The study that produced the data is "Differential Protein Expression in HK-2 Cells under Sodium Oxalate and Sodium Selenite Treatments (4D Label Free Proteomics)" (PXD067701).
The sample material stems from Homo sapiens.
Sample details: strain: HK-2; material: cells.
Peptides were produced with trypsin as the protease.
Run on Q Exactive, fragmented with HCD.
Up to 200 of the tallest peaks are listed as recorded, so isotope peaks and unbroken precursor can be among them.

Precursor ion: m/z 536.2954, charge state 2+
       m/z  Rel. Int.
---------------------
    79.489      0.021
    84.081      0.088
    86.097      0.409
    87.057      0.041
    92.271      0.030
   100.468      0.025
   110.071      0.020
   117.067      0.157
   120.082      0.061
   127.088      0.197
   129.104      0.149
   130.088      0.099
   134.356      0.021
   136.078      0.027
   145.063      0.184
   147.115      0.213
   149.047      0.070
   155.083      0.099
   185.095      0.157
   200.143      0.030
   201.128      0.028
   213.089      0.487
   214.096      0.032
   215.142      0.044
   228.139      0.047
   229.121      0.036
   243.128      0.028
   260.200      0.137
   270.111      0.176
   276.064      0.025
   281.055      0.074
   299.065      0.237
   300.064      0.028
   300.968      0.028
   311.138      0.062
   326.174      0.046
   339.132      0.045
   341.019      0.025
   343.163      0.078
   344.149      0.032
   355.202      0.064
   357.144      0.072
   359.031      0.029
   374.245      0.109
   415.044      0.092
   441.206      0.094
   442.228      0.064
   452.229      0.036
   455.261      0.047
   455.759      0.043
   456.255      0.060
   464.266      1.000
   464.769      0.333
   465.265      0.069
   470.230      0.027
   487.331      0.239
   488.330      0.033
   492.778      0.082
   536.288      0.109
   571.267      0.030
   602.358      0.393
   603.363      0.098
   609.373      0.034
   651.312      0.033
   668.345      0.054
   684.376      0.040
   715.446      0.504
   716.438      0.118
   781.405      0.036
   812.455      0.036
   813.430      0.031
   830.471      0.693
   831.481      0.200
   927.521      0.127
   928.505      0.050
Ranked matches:
1) SGPDLDLNLK (firm, 99%)
Mods: none | Calculated monoisotopic mass: 1070.5608 Da | Precursor error: +14.4 ppm | Share of listed intensity explained: 80% | Bond coverage: 9 of 9 | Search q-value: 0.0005 | From protein: Neuroblast differentiation-associated protein AHNAK (AHNAK, Q09666) | Location: 5298-5307 | Peptide ends: one end was not made by the enzyme
Assignments: 464.266 = y8(2+) | 830.471 = y7 | 715.446 = y6 | 213.089 = internal-PD | 86.097 = imm L/I | 602.358 = y5 | 464.769 = y8(2+)+i | 487.331 = y4 | 147.115 = y1 | 831.481 = y7+i | 127.088 = internal-GP-CO | 145.063 = b2 | 270.111 = internal-GPD | 117.067 = a2 | 185.095 = internal-PD-CO | 129.104 = y1-H2O | 260.200 = y2 | 927.521 = y8 | 374.245 = y3 | 130.088 = y1-NH3 | 155.083 = internal-GP | 603.363 = y5+i | 441.206 = internal-PDLD | 84.081 = imm K-NH3 | 492.778 = y9(2+) | 343.163 = internal-DLN | 357.144 = b4 | 455.261 = y8-H2O(2+) | 228.139 = internal-LN | 326.174 = internal-PDL | 339.132 = b4-H2O | 455.759 = y8-H2O(2+)+i | 87.057 = imm N | 229.121 = internal-DL | 812.455 = y7-H2O | 488.330 = y4+i | 344.149 = internal-DLD | 200.143 = internal-LN-CO | 201.128 = internal-DL-CO | 470.230 = b5